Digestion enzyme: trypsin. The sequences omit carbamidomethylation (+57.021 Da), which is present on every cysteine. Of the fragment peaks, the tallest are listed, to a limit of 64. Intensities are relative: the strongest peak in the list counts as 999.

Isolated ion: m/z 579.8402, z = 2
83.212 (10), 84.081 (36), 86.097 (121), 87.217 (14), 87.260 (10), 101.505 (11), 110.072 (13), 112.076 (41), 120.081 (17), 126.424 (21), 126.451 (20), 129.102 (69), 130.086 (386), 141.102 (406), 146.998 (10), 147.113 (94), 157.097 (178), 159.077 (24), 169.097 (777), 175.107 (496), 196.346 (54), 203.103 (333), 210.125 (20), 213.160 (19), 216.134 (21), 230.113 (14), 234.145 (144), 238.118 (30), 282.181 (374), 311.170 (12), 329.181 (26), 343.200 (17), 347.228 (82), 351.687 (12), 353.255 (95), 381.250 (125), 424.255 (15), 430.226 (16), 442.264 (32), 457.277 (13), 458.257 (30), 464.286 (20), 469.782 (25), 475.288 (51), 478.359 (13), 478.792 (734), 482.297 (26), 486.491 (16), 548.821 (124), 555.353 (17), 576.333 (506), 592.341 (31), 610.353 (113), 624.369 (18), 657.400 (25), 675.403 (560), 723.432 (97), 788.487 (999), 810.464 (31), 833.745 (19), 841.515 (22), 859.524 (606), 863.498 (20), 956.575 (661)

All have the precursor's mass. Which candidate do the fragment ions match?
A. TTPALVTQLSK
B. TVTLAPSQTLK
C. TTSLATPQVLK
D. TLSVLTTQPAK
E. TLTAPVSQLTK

Answer: A, TTPALVTQLSK.

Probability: 99%
Fragment matches:
* 84.081 = imm K-NH3
* 86.097 = imm L/I
* 129.102 = y1-H2O
* 130.086 = y1-NH3
* 141.102 = int. PA-CO
* 147.113 = y1
* 169.097 = int. PA
* 175.107 = a2
* 203.103 = b2
* 213.160 = int. LV
* 216.134 = y2-H2O
* 230.113 = int. TQ
* 234.145 = y2
* 282.181 = int. PAL
* 311.170 = int. VTQ-H2O
* 329.181 = int. VTQ
* 343.200 = int. TQL
* 347.228 = y3
* 381.250 = int. PALV
* 430.226 = int. TQLS
* 442.264 = int. LVTQ
* 457.277 = y4-H2O
* 458.257 = y4-NH3
* 469.782 = y9-H2O^2+
* 475.288 = y4
* 478.792 = y9^2+
* 482.297 = int. PALVT
* 576.333 = y5
* 610.353 = int. PALVTQ
* 675.403 = y6
* 788.487 = y7
* 841.515 = y8-H2O
* 859.524 = y8
* 956.575 = y9